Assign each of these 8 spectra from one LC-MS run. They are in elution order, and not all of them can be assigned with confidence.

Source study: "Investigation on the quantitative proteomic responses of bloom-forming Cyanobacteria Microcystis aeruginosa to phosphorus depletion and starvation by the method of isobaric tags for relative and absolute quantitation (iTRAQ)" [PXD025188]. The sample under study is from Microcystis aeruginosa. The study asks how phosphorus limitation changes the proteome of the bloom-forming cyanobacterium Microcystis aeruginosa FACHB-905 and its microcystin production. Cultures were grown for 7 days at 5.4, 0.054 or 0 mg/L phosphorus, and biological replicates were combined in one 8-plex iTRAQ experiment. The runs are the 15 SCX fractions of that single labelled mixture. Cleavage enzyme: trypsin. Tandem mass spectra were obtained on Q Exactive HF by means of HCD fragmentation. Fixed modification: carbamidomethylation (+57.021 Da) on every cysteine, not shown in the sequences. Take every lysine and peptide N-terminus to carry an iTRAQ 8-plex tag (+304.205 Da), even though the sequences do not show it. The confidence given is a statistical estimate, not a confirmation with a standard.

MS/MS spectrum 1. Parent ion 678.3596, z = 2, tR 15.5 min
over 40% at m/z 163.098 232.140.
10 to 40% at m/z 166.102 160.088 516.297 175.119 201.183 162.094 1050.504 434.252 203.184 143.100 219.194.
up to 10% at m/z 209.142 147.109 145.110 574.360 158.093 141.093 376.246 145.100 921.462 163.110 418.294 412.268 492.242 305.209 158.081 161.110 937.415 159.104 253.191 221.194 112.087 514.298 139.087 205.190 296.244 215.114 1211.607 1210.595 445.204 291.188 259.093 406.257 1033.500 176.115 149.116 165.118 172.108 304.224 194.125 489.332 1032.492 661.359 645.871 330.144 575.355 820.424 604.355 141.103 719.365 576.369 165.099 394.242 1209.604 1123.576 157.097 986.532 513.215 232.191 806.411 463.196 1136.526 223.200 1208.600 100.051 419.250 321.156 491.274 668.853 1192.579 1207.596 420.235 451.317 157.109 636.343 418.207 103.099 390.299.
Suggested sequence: ETTSTLADGR isolated at M+1
Confidence: 0.99
Observed mass: 1354.705 Da (M+1 peak)
Peak annotations:
* 175.119 = y1
* 232.140 = y2
* 418.207 = y4
* 719.365 = y7
* 820.424 = y8
* 921.462 = y9
* 434.252 = b1
* 636.343 = b3
* 1123.576 = b8
* 157.109 = y1-18
* 158.093 = y1-17
* 215.114 = y2-17
* 330.144 = y3-17
* 806.411 = b5-18
* 406.257 = a1
* 668.853 = prec-18^2
* 112.087 = imm. R-17

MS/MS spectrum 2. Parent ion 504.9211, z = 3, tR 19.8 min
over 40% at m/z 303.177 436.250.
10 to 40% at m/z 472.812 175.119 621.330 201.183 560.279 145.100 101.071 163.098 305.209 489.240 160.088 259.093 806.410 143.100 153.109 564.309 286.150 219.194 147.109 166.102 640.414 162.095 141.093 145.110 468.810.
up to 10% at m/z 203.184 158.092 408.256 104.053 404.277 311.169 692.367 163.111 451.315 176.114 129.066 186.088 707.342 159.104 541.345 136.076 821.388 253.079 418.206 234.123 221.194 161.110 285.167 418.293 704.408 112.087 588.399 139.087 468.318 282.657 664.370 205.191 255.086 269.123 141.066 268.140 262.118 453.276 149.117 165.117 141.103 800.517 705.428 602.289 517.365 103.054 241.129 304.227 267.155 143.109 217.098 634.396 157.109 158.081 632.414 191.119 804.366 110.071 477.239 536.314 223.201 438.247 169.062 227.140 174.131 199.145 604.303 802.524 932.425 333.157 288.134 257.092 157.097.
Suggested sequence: MQGANFAADQR
Confidence: 0.99
Observed mass: 1511.741 Da
Peak annotations:
* 175.119 = y1
* 303.177 = y2
* 418.206 = y3
* 489.240 = y4
* 560.279 = y5
* 707.342 = y6
* 821.388 = y7
* 436.250 = b1
* 564.309 = b2
* 621.330 = b3
* 692.367 = b4
* 806.410 = b5
* 157.109 = y1-18
* 158.092 = y1-17
* 285.167 = y2-18
* 286.150 = y2-17
* 804.366 = y7-17
* 932.425 = y9-17
* 604.303 = b3-17
* 408.256 = a1
* 536.314 = a2
* 664.370 = a4
* 333.157 = int. ANF
* 101.071 = imm. Q
* 104.053 = imm. M
* 112.087 = imm. R-17
* 305.209 = cleaved tag

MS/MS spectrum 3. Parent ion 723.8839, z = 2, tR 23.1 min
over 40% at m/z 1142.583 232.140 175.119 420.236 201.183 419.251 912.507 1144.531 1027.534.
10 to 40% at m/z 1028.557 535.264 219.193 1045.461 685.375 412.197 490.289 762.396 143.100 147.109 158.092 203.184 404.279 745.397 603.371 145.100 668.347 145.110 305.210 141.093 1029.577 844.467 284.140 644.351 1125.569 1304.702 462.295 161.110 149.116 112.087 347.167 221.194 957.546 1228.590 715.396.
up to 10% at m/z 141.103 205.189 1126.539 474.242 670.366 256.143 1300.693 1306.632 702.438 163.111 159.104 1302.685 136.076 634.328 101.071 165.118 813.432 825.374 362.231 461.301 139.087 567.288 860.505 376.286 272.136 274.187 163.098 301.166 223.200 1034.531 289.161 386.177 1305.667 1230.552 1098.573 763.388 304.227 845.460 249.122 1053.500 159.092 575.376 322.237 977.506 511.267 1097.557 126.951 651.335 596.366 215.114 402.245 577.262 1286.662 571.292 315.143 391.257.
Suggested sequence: N[Deamidated]DVQPWQVR
Confidence: 0.99
Observed mass: 1445.753 Da
Peak annotations:
* 175.119 = y1
* 274.187 = y2
* 402.245 = y3
* 685.375 = y5
* 813.432 = y6
* 912.507 = y7
* 1027.534 = y8
* 420.236 = b1
* 535.264 = b2
* 634.328 = b3
* 762.396 = b4
* 158.092 = y1-17
* 571.292 = y4-17
* 668.347 = y5-17
* 412.197 = int. QPW
* 511.267 = int. VQPW
* 101.071 = imm. Q
* 112.087 = imm. R-17
* 159.092 = imm. W
* 305.210 = cleaved tag

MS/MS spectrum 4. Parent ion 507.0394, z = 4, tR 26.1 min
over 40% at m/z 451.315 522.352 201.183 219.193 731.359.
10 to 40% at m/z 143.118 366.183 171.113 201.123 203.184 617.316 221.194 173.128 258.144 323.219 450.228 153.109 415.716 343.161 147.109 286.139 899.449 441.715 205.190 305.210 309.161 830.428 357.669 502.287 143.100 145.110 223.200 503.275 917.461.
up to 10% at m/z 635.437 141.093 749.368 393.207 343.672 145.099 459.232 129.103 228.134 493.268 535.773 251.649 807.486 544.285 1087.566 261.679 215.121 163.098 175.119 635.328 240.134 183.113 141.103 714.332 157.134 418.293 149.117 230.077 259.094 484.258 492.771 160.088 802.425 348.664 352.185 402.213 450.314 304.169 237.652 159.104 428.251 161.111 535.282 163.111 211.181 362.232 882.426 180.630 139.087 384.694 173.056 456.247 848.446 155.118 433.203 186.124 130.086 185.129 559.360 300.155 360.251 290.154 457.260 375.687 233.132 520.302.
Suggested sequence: TNN[Deamidated]NVSLGLGDLAK
Confidence: 0.80
Not ruled out: TNNN[Deamidated]VSLGLGDLAK [0.10]; TN[Deamidated]NNVSLGLGDLAK [0.05]
The peaks do not settle the modification site.
Observed mass: 2024.128 Da
Peak annotations (first sequence):
* 451.315 = y1
* 522.352 = y2
* 261.679 = y2^2
* 635.437 = y3
* 807.486 = y5
* 520.302 = b2
* 635.328 = b3
* 749.368 = b4
* 848.446 = b5
* 502.287 = b2-18
* 503.275 = b2-17
* 617.316 = b3-18
* 731.359 = b4-18
* 830.428 = b5-18
* 917.461 = b6-18
* 1087.566 = b8-18
* 228.134 = int. GLG
* 240.134 = int. SLG-18
* 258.144 = int. SLG
* 286.139 = int. LGD
* 300.155 = int. DLA
* 343.161 = int. GLGD
* 305.210 = cleaved tag

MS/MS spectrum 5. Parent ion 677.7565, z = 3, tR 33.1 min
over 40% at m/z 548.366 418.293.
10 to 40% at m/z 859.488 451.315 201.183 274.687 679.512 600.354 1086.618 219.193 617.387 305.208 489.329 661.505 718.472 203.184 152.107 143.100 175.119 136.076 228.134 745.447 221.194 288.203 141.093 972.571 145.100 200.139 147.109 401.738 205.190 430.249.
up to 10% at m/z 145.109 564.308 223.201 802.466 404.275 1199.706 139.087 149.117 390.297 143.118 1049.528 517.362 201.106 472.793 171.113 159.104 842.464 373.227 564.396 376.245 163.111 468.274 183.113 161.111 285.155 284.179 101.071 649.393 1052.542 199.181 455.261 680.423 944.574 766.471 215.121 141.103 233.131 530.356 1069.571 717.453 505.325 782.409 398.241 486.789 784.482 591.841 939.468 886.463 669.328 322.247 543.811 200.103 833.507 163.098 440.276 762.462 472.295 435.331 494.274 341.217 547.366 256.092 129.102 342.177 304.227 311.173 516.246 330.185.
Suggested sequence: IAQQGGINLIGIPK isolated at M+1
Confidence: 0.99
Observed mass: 2030.248 Da (M+1 peak)
Peak annotations:
* 451.315 = y1
* 548.366 = y2
* 274.687 = y2^2
* 718.472 = y4
* 418.293 = b1
* 489.329 = b2
* 617.387 = b3
* 745.447 = b4
* 802.466 = b5
* 859.488 = b6
* 972.571 = b7
* 1086.618 = b8
* 1199.706 = b9
* 530.356 = y2-18
* 842.464 = b6-17
* 390.297 = a1
* 717.453 = a4
* 944.574 = a7
* 228.134 = int. GGI
* 285.155 = int. GIN
* 341.217 = int. INL
* 342.177 = int. GGIN
* 101.071 = imm. Q
* 305.208 = cleaved tag

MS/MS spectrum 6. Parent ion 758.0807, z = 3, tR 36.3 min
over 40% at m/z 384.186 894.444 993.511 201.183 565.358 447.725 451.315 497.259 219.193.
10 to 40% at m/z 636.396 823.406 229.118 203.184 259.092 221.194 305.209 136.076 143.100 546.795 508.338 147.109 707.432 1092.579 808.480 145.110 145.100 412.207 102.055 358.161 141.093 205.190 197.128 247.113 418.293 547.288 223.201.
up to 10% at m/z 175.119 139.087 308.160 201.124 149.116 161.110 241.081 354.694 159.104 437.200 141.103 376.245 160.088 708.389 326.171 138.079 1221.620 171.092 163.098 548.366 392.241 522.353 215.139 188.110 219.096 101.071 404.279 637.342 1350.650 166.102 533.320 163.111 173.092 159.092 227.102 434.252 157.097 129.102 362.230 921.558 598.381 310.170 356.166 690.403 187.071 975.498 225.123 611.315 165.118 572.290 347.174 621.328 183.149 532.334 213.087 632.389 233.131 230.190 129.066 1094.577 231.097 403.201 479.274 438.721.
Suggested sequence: SSSAADAVVEEITAAGGK isolated at M+1
Confidence: 0.99
Observed mass: 2271.220 Da (M+1 peak)
Peak annotations:
* 451.315 = y1
* 508.338 = y2
* 565.358 = y3
* 636.396 = y4
* 707.432 = y5
* 808.480 = y6
* 921.558 = y7
* 392.241 = b1
* 479.274 = b2
* 637.342 = b4
* 823.406 = b6
* 894.444 = b7
* 993.511 = b8
* 1092.579 = b9
* 1221.620 = b10
* 1350.650 = b11
* 690.403 = y5-17
* 975.498 = b8-18
* 358.161 = int. VEE
* 102.055 = imm. E
* 305.209 = cleaved tag

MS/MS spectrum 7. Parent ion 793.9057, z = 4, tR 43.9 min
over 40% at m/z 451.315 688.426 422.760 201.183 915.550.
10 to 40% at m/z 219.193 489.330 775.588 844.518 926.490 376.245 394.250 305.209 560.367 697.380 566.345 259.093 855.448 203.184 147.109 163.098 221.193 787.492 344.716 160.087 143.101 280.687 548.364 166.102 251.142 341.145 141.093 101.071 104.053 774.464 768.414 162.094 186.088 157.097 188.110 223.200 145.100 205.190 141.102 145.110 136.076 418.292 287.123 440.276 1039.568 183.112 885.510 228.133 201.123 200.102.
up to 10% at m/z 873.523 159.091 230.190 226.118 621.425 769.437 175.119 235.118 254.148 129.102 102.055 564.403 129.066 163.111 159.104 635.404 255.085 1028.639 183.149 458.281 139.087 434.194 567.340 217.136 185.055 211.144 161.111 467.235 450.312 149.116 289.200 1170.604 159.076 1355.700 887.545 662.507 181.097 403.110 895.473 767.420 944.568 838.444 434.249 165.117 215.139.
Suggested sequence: AIAQVGAISAGN[Deamidated]DDEVGQMIASAMDK isolated at M+1
Confidence: 0.85
Observed mass: 3171.594 Da (M+1 peak)
Peak annotations:
* 451.315 = y1
* 566.345 = y2
* 697.380 = y3
* 768.414 = y4
* 855.448 = y5
* 926.490 = y6
* 1039.568 = y7
* 1170.604 = y8
* 1355.700 = y10
* 376.245 = b1
* 489.330 = b2
* 560.367 = b3
* 688.426 = b4
* 787.492 = b5
* 844.518 = b6
* 915.550 = b7
* 1028.639 = b8
* 228.133 = int. VGA
* 403.110 = int. GN[Deamidated]DD
* 101.071 = imm. Q
* 102.055 = imm. E
* 104.053 = imm. M
* 305.209 = cleaved tag

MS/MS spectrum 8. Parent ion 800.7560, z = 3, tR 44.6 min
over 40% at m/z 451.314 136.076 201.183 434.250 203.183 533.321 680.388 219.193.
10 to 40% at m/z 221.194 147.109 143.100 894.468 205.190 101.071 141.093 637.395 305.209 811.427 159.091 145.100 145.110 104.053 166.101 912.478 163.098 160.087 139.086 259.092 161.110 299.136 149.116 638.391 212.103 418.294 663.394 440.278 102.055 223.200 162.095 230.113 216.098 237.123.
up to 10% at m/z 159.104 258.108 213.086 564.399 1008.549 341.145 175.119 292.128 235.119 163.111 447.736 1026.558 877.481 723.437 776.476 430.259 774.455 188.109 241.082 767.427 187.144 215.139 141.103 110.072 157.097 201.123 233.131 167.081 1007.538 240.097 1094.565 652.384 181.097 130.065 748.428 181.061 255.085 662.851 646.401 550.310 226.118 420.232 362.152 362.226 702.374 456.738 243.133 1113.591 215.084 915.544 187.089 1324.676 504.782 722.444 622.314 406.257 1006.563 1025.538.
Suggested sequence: EVFMTLSQTYQEWK isolated at M+2
Confidence: 0.95
Observed mass: 2399.246 Da (M+2 peak)
Peak annotations:
* 451.314 = y1
* 637.395 = y2
* 434.250 = b1
* 533.321 = b2
* 680.388 = b3
* 811.427 = b4
* 912.478 = b5
* 748.428 = y3-18
* 877.481 = y4-17
* 894.468 = b5-18
* 1007.538 = b6-18
* 1094.565 = b7-18
* 1324.676 = b9-17
* 406.257 = a1
* 652.384 = a3
* 101.071 = imm. Q
* 102.055 = imm. E
* 104.053 = imm. M
* 136.076 = imm. Y
* 159.091 = imm. W
* 305.209 = cleaved tag
* 1008.549 = b6-18 iso1